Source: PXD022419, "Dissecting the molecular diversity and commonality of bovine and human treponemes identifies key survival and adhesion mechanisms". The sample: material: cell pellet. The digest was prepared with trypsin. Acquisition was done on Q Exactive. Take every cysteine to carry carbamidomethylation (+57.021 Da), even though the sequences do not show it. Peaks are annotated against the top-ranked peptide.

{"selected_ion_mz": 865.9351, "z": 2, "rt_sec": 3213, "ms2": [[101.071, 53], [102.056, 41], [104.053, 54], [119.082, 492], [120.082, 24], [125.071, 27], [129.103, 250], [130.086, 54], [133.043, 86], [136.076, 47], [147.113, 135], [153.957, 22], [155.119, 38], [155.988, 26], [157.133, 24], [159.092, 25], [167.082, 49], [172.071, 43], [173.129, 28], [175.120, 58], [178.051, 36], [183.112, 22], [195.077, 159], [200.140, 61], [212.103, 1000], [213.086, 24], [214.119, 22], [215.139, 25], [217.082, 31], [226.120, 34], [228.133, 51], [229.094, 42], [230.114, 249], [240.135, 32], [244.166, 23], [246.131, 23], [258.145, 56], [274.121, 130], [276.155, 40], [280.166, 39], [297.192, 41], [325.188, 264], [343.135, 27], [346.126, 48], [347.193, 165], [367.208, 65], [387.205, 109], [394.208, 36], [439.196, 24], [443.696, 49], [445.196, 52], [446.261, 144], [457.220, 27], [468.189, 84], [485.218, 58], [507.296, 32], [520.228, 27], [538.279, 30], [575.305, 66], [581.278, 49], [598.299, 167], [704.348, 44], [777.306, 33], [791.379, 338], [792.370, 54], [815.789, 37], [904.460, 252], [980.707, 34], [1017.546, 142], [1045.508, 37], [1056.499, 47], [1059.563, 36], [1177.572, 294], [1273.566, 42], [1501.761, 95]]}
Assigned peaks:
212.10 → b2-H2O
791.38 → y7
1177.57 → y10
325.19 → int(PNI)
904.46 → y8
129.10 → y1-H2O
230.11 → b2
598.30 → int(PNICL)
347.19 → y3
446.26 → y4
1017.55 → y9
147.11 → y1
274.12 → int(IC)
387.21 → int(ICL)
1501.76 → y13
133.04 → C(cam) immonium
575.31 → y5
200.14 → int(NI-CO)
485.22 → int(PNIC)
258.15 → y2-H2O
130.09 → y1-NH3
101.07 → Q immonium
445.20 → int(SEEV)
228.13 → int(NI)
346.13 → int(SEE)
704.35 → y6
102.06 → E immonium
276.16 → y2
226.12 → int(QP)
217.08 → int(SE)
213.09 → b2-NH3
Proposed sequence: TQPNICLISEEVAEK
ID confidence: confident
Molecular formula: C73H123N19O27S
Source protein: Pyrophosphate--fructose 6-phosphate 1-phosphotransferase (pfp, A0AA87TFM1)
Observed mass: 1729.856 Da
Order not shown by the fragments: T1-Q2, P3-I5